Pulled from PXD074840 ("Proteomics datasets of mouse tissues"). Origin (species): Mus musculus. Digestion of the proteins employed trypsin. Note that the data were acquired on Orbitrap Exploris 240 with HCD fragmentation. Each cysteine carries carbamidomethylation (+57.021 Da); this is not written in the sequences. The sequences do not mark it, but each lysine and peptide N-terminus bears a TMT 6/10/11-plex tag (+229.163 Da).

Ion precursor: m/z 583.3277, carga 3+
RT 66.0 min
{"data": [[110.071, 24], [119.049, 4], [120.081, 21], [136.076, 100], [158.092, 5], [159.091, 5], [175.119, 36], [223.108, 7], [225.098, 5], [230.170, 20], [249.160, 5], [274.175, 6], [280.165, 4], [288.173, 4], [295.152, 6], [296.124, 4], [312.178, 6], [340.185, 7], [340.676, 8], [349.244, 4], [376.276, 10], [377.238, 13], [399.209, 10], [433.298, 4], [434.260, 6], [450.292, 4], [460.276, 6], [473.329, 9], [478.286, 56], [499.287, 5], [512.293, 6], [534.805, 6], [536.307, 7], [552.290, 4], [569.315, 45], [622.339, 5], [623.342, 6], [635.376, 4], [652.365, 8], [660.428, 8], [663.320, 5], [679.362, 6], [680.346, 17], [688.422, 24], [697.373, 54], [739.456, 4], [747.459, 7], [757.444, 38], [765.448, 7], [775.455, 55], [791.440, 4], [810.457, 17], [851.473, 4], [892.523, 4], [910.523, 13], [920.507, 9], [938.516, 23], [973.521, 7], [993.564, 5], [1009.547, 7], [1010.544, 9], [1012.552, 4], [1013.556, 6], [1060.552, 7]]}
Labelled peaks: 175.119: y1; 312.178: y2; 399.209: y3; 512.293: y4; 569.315: y5; 697.373: y6; 810.457: y7; 973.521: y8; 1060.552: y9; 377.238: b1; 478.286: b2; 688.422: b4; 775.455: b5; 938.516: b6; 158.092: y1-NH3; 295.152: y2-NH3; 552.290: y5-NH3; 679.362: y6-H2O; 680.346: y6-NH3; 340.185: y6-H2O++; 340.676: y6-NH3++; 460.276: b2-H2O; 757.444: b5-H2O; 920.507: b6-H2O; 349.244: a1; 450.292: a2; 660.428: a4; 747.459: a5; 910.523: a6; 225.098: internal SH; 110.071: imm. H; 120.081: imm. F; 136.076: imm. Y; 230.170: cleaved tag
Candidate: FTPLSYIQGLSHR 99%
PTMs: only the fixed ones
Calculated monoisotopic mass: 1746.9620 Da
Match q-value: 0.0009
From protein: Calcium load-activated calcium channel (Tmco1, Q921L3)
Location: 119-131
Measured neutral mass: 1746.961 Da
Cleavage: one end was not made by the enzyme
Order not fixed by the main ion series: P3-L4